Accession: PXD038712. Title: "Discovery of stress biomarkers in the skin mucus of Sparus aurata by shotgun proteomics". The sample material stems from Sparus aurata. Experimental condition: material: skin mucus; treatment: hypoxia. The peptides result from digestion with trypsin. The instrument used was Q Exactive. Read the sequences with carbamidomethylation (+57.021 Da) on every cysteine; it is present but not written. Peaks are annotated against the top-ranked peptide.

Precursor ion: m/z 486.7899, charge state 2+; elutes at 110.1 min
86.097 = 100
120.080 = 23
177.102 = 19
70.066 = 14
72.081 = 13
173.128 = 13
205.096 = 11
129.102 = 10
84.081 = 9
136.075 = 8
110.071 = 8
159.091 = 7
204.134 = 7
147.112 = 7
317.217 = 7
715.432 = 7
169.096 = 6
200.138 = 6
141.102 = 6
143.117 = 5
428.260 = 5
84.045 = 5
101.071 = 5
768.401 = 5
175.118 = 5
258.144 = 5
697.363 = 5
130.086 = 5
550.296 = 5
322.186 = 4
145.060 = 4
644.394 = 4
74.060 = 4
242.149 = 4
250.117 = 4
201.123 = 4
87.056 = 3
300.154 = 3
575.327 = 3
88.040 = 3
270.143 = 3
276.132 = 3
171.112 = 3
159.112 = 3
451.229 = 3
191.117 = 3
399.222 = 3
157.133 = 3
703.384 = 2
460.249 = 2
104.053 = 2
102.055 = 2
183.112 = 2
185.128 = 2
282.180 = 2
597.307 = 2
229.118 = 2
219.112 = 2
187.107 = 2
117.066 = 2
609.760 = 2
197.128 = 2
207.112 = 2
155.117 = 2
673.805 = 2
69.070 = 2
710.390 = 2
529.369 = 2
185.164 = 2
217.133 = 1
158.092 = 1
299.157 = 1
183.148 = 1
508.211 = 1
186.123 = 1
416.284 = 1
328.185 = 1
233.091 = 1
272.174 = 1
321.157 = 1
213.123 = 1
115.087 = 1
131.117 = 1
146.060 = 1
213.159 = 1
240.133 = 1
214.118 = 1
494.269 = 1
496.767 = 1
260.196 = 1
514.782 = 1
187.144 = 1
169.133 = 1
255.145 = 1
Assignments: y1+ +K = 147.112, y2+ +G = 204.134, y3+ +L = 317.217, y4+ +V = 416.284, y5+ +L = 529.369, y6+ +D = 644.394, y7+ +A = 715.432, b2+ +SG = 145.060, b3+ +L = 258.144, y1-H2O+ = 129.102, y1-NH3+ = 130.086, y2-H2O+ = 186.123, y2-NH3+ = 187.107, b3-H2O+ = 240.133, a2+ = 117.066, GLA internal = 242.149, LAD internal = 300.154, DLV internal = 328.185, ADLV internal = 399.222, Imm-V = 72.081, Imm-K-NH3 = 84.081, Imm-L/I = 86.097, Imm-D = 88.040
Best match: SGLADLVLGK
Assignment confidence: firm, 99%
Modifications: none; Calculated mass: 971.5651 Da; Cleavages seen: 8 of 9; Neutral mass: 971.565 Da